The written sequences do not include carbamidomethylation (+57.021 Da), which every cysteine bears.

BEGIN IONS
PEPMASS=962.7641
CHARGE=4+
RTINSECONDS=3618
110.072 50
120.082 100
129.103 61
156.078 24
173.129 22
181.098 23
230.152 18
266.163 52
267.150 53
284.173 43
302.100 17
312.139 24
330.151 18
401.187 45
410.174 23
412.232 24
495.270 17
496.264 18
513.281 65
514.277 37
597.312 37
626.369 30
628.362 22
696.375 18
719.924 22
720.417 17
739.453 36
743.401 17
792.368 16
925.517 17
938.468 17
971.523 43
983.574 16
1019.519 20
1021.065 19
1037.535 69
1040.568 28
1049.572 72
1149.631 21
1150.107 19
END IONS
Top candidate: FFDGELTKVPTMALTVGVGTVMDAREVMILITGAHK
How sure: 90%
Elemental formula: C172H283N43O50S3
Calculated monoisotopic mass: 3847.0086 Da
Error: +4.9 ppm
Explained intensity: 79%
Protein: Glucosamine-6-phosphate deaminase 1 (GNPDA1, P46926)
Species: Homo sapiens
Stretches of unproven order: F1-D3, G4-K8, P10-L14, T15-V16, G19-D23, A24-V27, M28-I29, G33-A34, H35-K36
What each peak is: 284.173 is y2, 412.232 is y4, 513.281 is y5, 626.369 is y6, 739.453 is y7, 983.574 is y9, 719.924 is y13 2+, 971.523 is y18 2+, 1021.065 is y19 2+, 1049.572 is y20 2+, 1149.631 is y22 2+, 410.174 is b3, 938.468 is b8, 1037.535 is b9, 129.103 is y1-H2O, 266.163 is y2-H2O, 495.270 is y5-H2O, 1040.568 is y20-H2O 2+, 792.368 is b7-H2O, 1019.519 is b9-H2O, 267.150 is a2, 230.152 is int(TK), 302.100 is int(DGE), 312.139 is int(PTM-H2O), 330.151 is int(PTM), 401.187 is int(PTMA), 110.072 is imm H, 120.082 is imm F

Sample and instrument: The sample originates from Homo sapiens. The peptides come from proteins digested with trypsin. Peptide fragmentation: HCD.